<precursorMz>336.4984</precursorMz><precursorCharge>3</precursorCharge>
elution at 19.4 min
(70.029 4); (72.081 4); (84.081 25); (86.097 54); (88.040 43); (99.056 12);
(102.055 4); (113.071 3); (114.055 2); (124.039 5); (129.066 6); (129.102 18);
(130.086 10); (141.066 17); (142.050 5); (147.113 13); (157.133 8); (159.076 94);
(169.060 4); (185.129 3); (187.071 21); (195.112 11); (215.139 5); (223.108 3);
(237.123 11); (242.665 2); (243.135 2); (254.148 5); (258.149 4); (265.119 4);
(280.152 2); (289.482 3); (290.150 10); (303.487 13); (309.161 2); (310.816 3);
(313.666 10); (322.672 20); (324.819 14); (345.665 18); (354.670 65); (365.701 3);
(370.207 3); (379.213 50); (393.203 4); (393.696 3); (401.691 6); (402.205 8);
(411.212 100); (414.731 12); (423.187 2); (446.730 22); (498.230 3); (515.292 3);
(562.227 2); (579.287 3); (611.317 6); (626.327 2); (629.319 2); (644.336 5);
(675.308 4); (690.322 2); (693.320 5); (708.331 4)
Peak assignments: 147.11 (y1 +K) | 423.19 (y3 +M[Oxidation]E) | 579.29 (y4 +R) | 290.15 (y4²⁺) | 708.33 (y5 +E) | 354.67 (y5²⁺) | 411.21 (y6²⁺ +L) | 446.73 (y7²⁺ +A) | 187.07 (b2 +DA) | 129.10 (y1-H2O) | 130.09 (y1-NH3) | 515.29 (y4-CH4SO) | 258.15 (y4-CH4SO²⁺) | 644.34 (y5-CH4SO) | 690.32 (y5-H2O) | 322.67 (y5-CH4SO²⁺) | 345.67 (y5-H2O²⁺) | 379.21 (y6-CH4SO²⁺) | 402.21 (y6-H2O²⁺) | 414.73 (y7-CH4SO²⁺) | 169.06 (b2-H2O) | 88.04 (a1) | 159.08 (a2) | 157.13 (internal-AL-CO) | 185.13 (internal-AL) | 215.14 (internal-LE-CO) | 243.14 (internal-LE) | 562.23 (internal-ERM[Oxidation]E) | 84.08 (Imm-K-NH3) | 86.10 (Imm-L/I) | 102.06 (Imm-E)
Proposed sequence: DALERM[Oxidation]EK
Estimated probability: 99%
Other possibilities: none
Elemental formula: C40H70N12O16S
Intensity explained: 78%
Bonds covered: 6 of 7
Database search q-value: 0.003
Protein match: Alpha-actinin-3 (Actn3, O88990)
Position in protein: 508-515
Order not fixed by the main ion series: M6-E7

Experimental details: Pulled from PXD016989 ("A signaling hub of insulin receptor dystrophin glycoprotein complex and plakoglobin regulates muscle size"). In terms of species, the sample is from Mus musculus. Recorded for this sample: extract: anion exchange (Resource Q) protein complex fraction, SDS-PAGE lane in-gel digest. Proteins were proteolysed with trypsin. Setup: Q Exactive, HCD.